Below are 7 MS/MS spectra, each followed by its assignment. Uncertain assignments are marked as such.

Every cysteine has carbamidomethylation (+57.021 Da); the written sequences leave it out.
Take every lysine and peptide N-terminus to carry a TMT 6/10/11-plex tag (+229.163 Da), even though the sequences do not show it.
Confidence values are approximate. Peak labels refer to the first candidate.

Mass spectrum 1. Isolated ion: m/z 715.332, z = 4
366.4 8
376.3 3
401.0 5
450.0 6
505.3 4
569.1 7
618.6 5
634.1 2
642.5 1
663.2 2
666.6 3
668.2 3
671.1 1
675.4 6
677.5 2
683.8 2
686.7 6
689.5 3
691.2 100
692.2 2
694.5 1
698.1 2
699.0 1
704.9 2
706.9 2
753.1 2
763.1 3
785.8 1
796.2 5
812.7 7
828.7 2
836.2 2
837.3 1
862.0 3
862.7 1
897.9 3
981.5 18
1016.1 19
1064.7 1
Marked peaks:
| m/z | ion |
|---|---|
| 366.4 | y4++ |
| 376.3 | y1+ |
| 401.0 | y5-H3PO4++ |
| 505.3 | y2+ |
| 691.2 | prec-H3PO4++++ |
| 836.2 | b6+ |
| 837.3 | b6+ isotope |
| 862.0 | y12++ |
Interpretation: SVS[+79.9663]PGVTQAVVEEHCAS[+79.9663]PEEK
ID confidence: 80%
Other candidates: S[+79.9663]VSPGVTQAVVEEHCAS[+79.9663]PEEK (15%)
These differ only in where the modification sits.
From protein: Microtubule-associated protein 1B (Map1b, P14873); Residues: 1291-1311; Species: Mus musculus

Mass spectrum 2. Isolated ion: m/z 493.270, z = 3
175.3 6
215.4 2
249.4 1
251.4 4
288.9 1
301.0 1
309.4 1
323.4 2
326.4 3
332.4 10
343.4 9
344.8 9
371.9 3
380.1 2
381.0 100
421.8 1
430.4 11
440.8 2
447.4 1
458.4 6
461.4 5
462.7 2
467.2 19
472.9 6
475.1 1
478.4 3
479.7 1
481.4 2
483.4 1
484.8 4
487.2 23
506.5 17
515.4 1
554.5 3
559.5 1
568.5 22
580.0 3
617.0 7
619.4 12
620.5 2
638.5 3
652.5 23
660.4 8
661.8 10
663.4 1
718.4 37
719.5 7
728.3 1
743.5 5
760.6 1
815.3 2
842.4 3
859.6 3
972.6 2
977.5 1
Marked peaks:
| m/z | ion |
|---|---|
| 175.3 | y1+ |
| 251.4 | b2++ |
| 323.4 | b4++ |
| 326.4 | y3-NH3+ |
| 343.4 | y3+ |
| 371.9 | b5-H2O++ |
| 381.0 | b5++ |
| 430.4 | b6++ |
| 487.2 | b7++ |
| 506.5 | y4+ |
| 568.5 | b8++ |
| 617.0 | b9++ |
| 619.4 | y5+ |
| 620.5 | y5+ isotope |
| 652.5 | b10++ |
| 718.4 | y6+ |
| 719.5 | y6+ isotope |
| 743.5 | b5-NH3+ |
| 859.6 | b6+ |
| 972.6 | b7+ |
Interpretation: RDGSDVIYPAR
ID confidence: 99%
Other candidates: none
Modified residues: only the fixed ones; Chemical formula: C61[13C]4H105N18[15N]O20; Calculated mass: 1476.7888 Da; From protein: DnaJ homolog subfamily B member 1 (Dnajb1, Q9QYJ3); Residues: 249-259; Species: Mus musculus

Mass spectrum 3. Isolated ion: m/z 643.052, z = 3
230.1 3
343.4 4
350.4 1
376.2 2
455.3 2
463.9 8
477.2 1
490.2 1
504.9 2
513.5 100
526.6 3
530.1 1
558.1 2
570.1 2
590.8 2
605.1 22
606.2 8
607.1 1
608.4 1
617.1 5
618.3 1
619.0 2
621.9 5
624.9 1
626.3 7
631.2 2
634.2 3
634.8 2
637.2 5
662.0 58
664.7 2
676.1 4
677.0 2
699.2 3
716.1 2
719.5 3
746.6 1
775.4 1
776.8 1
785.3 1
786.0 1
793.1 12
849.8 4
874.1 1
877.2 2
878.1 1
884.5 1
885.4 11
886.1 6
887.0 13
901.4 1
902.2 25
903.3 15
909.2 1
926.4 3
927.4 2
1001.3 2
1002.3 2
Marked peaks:
| m/z | ion |
|---|---|
| 376.2 | y1+ |
| 463.9 | y6++ |
| 513.5 | y7++ |
| 605.1 | b3+ |
| 626.3 | y9++ |
| 662.0 | y10++ |
| 676.1 | b4+ |
| 677.0 | b4+ isotope |
| 699.2 | y4-NH3+ |
| 719.5 | y11++ |
| 793.1 | y12++ |
| 902.2 | b6+ |
| 903.3 | b6+ isotope |
| 926.4 | y6+ |
| 927.4 | y6+ isotope |
Interpretation: LFDAPEVPLPSRK
ID confidence: 99%
Other candidates: none
Modified residues: only the fixed ones; Chemical formula: C84[13C]8H149N19[15N]2O23; Calculated mass: 1926.1344 Da; From protein: Serine/threonine-protein kinase mTOR (Mtor, Q9JLN9); Residues: 1121-1133; Species: Mus musculus

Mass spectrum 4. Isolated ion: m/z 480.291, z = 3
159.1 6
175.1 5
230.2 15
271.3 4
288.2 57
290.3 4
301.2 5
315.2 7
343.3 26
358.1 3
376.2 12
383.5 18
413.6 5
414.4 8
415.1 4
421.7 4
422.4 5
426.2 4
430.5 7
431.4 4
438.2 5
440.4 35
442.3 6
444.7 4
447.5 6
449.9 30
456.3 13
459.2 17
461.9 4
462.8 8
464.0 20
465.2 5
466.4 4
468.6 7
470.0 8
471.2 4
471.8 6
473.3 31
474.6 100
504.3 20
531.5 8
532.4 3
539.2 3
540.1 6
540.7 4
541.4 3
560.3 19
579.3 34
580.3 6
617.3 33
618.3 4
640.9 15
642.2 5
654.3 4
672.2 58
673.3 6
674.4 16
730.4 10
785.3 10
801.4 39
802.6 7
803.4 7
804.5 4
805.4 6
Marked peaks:
| m/z | ion |
|---|---|
| 159.1 | imm. W |
| 301.2 | a1+ |
| 376.2 | y1+ |
| 383.5 | b4++ |
| 440.4 | b5++ |
| 442.3 | b2+ |
| 456.3 | y2-NH3+ |
| 473.3 | y2+ |
| 474.6 | prec-H2O+++ |
| 560.3 | y3+ |
| 579.3 | b3+ |
| 580.3 | b3+ isotope |
| 674.4 | y4+ |
Interpretation: VIHWNSPK
ID confidence: 95%
Other candidates: none
Modified residues: only the fixed ones; Chemical formula: C62[13C]8H109N15[15N]2O15; Calculated mass: 1437.8498 Da

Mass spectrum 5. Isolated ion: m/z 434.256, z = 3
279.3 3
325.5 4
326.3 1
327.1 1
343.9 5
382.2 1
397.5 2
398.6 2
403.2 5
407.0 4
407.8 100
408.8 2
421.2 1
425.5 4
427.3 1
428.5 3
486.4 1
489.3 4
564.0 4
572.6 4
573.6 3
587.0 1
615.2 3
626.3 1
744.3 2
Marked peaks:
| m/z | ion |
|---|---|
| 279.3 | y4++ |
| 343.9 | y5++ |
| 407.8 | y6++ |
| 428.5 | prec-H2O+++ |
| 564.0 | b7++ |
| 615.2 | b3+ |
Interpretation: QQEEILRR
ID confidence: 98%
Other candidates: none
Modified residues: only the fixed ones; Chemical formula: C52[13C]4H98N17[15N]O17; Calculated mass: 1299.7462 Da; From protein: GRB10-interacting GYF protein 2 (Gigyf2, Q6Y7W8); Residues: 765-772; Species: Mus musculus

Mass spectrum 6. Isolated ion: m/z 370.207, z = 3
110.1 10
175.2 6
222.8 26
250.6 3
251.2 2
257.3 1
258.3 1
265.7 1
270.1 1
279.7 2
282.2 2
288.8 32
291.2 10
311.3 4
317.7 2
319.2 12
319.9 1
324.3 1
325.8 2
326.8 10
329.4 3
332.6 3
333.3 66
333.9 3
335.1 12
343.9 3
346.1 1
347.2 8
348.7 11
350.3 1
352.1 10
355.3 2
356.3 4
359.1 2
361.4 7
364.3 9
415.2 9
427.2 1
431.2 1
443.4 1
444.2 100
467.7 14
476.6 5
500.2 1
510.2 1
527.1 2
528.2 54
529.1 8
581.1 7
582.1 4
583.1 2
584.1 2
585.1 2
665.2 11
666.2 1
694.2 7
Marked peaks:
| m/z | ion |
|---|---|
| 110.1 | imm. H |
| 175.2 | y1+ |
| 222.8 | y4++ |
| 291.2 | y5++ |
| 333.3 | b4++ |
| 347.2 | y3+ |
| 364.3 | prec-H2O+++ |
| 415.2 | b2+ |
| 444.2 | y4+ |
| 467.7 | b7++ |
| 528.2 | b3+ |
| 529.1 | b3+ isotope |
| 581.1 | y5+ |
| 665.2 | b4+ |
| 666.2 | b4+ isotope |
| 694.2 | y6+ |
Interpretation: NAIHPGDR
ID confidence: 99%
Other candidates: none
Modified residues: only the fixed ones; Chemical formula: C44[13C]4H78N15[15N]O14; Calculated mass: 1107.5988 Da

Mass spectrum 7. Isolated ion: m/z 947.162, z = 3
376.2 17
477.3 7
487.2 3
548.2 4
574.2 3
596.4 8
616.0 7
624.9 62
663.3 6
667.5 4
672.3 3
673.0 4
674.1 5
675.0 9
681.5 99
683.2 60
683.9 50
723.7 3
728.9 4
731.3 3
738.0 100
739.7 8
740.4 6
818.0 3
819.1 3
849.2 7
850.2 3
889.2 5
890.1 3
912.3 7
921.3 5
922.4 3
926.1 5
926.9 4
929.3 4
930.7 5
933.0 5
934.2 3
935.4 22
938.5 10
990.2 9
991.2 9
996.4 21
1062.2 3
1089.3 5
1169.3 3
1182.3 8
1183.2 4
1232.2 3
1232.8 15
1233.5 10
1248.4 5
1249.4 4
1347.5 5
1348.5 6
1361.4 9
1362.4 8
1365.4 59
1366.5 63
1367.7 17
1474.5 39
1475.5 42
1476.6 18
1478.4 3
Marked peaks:
| m/z | ion |
|---|---|
| 376.2 | y1+ |
| 477.3 | y2+ |
| 487.2 | b3+ |
| 548.2 | y3+ |
| 574.2 | b4+ |
| 624.9 | b10++ |
| 663.3 | y4+ |
| 681.5 | b11++ |
| 683.2 | y10++ |
| 738.0 | b12++ |
| 739.7 | y11++ |
| 889.2 | y14++ |
| 996.4 | y6+ |
| 1062.2 | b8+ |
| 1232.8 | b21++ |
| 1233.5 | y20++ |
| 1248.4 | b10+ |
| 1249.4 | b10+ isotope |
| 1347.5 | y10-H2O+ |
| 1348.5 | y10-NH3+ |
| 1361.4 | b11+ |
| 1362.4 | b11+ isotope |
| 1365.4 | y10+ |
| 1366.5 | y10+ isotope |
| 1474.5 | b12+ |
| 1475.5 | b12+ isotope |
| 1478.4 | y11+ |
Interpretation: GSLSSCLQEGLIPGSQFWDATK
ID confidence: 99%
Other candidates: none
Modified residues: only the fixed ones; Chemical formula: C120[13C]8H201N29[15N]2O39S; Calculated mass: 2838.4628 Da; From protein: DNA mismatch repair protein Msh6 (Msh6, P54276); Residues: 610-631; Species: Mus musculus

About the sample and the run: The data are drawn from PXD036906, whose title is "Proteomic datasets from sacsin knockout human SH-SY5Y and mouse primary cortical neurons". The material is from Mus musculus. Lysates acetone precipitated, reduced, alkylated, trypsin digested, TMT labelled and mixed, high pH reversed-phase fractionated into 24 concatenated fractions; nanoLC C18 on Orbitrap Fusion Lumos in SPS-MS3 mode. Proteins were subjected to digestion with trypsin. MS2 fragmentation method: CID. The fragment scans are low resolution (about ±0.5 m/z).